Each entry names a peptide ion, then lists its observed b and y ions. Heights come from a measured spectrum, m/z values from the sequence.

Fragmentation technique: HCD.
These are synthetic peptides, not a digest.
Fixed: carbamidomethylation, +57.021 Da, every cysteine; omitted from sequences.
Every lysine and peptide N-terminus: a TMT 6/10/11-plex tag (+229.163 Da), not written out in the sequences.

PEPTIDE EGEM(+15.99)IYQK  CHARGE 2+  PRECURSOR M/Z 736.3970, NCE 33
359.213; 100 [b1]
376.276; 86 [y1]
416.234; 18 [b2]
504.334; 63 [y2]
545.277; 92 [b3]
667.398; 97 [y3]
692.312; 31 [b4]
780.482; 33 [y4]
805.396; 31 [b5]
927.517; 19 [y5]
968.460; 13 [b6]
1096.518; 15 [b7]
1113.581; 20 [y7]

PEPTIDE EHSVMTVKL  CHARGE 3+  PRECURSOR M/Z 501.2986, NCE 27
132.102; 2 [y1]
248.639; 11 [b2++]
292.156; 54 [b3++]
341.690; 98 [b4++]
359.213; 2 [b1]
407.210; 48 [b5++]
410.762; 7 [y5++]
457.734; 38 [b6++]
489.360; 100 [y2]
496.272; 18 [b2]
507.268; 5 [b7++]
583.304; 26 [b3]
588.428; 47 [y3]
682.372; 32 [b4]
685.897; 2 [b8++]
689.476; 65 [y4]
813.413; 9 [b5]
820.516; 49 [y5]
914.460; 3 [b6]
919.585; 3 [y6]

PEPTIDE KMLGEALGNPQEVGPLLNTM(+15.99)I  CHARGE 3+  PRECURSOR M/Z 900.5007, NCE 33
279.137; 24 [y2]
380.185; 18 [y3]
494.228; 11 [y4]
509.312; 7 [b5++]
544.831; 16 [b6++]
587.428; 3 [b1]
601.373; 17 [b7++]
607.312; 6 [y5]
629.883; 22 [b8++]
686.905; 98 [b9++]
718.469; 3 [b2]
735.431; 7 [b10++]
799.460; 38 [b11++]
817.449; 5 [y7]
831.553; 4 [b3]
863.982; 100 [b12++]
874.470; 10 [y8]
913.516; 57 [b13++]
942.027; 48 [b14++]
1017.617; 8 [b5]
1047.095; 13 [b16++]
1088.654; 6 [b6]
1103.637; 4 [b17++]
1160.659; 3 [b18++]
1201.738; 10 [b7]
1258.759; 5 [b8]
1372.802; 33 [b9]